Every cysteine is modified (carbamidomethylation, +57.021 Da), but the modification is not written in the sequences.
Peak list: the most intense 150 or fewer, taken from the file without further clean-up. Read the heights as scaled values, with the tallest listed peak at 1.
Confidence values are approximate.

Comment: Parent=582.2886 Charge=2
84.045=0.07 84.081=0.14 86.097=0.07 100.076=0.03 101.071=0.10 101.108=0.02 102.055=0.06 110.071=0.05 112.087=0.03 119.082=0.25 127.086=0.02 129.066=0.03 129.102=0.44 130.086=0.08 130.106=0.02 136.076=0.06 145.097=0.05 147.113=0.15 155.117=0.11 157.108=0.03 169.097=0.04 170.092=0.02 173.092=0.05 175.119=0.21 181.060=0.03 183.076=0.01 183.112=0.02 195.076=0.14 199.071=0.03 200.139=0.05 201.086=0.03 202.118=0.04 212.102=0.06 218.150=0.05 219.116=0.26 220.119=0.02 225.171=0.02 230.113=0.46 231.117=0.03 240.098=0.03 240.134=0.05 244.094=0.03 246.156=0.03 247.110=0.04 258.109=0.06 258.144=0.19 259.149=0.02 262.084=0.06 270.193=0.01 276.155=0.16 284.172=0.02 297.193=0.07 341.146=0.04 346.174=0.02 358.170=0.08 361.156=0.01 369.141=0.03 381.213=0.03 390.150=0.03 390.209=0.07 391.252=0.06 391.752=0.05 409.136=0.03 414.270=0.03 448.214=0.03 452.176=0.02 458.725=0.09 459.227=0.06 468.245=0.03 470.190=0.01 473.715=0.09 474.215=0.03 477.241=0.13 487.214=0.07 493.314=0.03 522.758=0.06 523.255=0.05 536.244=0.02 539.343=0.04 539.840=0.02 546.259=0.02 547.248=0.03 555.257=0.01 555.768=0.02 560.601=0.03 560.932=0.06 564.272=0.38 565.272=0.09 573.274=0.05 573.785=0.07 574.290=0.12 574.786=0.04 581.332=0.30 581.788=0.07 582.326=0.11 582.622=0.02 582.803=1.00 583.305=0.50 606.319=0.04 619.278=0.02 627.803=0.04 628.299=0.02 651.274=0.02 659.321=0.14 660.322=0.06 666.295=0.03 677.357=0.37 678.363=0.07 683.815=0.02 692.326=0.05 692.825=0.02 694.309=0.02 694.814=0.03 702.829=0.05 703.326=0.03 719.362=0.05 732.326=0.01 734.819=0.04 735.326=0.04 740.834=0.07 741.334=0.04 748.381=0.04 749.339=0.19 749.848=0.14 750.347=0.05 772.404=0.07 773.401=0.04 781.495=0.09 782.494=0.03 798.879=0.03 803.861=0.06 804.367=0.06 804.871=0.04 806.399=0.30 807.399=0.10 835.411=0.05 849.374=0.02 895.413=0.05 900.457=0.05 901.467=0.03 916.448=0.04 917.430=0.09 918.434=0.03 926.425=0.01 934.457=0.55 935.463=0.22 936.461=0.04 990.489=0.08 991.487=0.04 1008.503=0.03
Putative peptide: TQQELSSGSAR
Probability: 99%
Modified residues: none | Molecular formula: C45H78N16O20 | Precursor mass error: +4.1 ppm | Matched intensity: 34% | Cleavages seen: 8 of 10 | Protein match: Tumor susceptibility gene 101 protein (A0A7M7M2M7) | Position in protein: 282-292 | Species: Nasonia vitripennis | Measured neutral mass: 1162.563 Da | Order taken from the database: T1-Q2, G8-S9
Ions assigned: y9 934.46; b2 230.11; y6 564.27; y7 677.36; y8 806.40; y9 13C 935.46; y1 175.12; y5 477.24; Imm-Q 101.07; y8 13C 807.40; y9-H2O(2+) 458.73; y6 13C 565.27; y9-NH3 917.43; b3 358.17; y7 13C 678.36; y4 390.21; Imm-L/I 86.10; Imm-E-H2O 84.05; b4 487.21; y10-H2O(2+) 522.76; y9-H2O(2+) 13C 459.23; Imm-E 102.06; b2-H2O 212.10; p-H2O(2+) 573.27; a2 202.12; y9 13C2 936.46; b3-NH3 341.15; y9-H2O 916.45; Imm-R-NH3 112.09; y1-H2O 157.11; y2 246.16; b2 13C 231.12; y9-NH3 13C 918.43; y6-NH3 547.25; y6-H2O 546.26; b4-NH3 470.19

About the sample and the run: The biological source of the sample is Nasonia vitripennis. Proteolysis: trypsin. The instrument in this experiment was Q Exactive HF.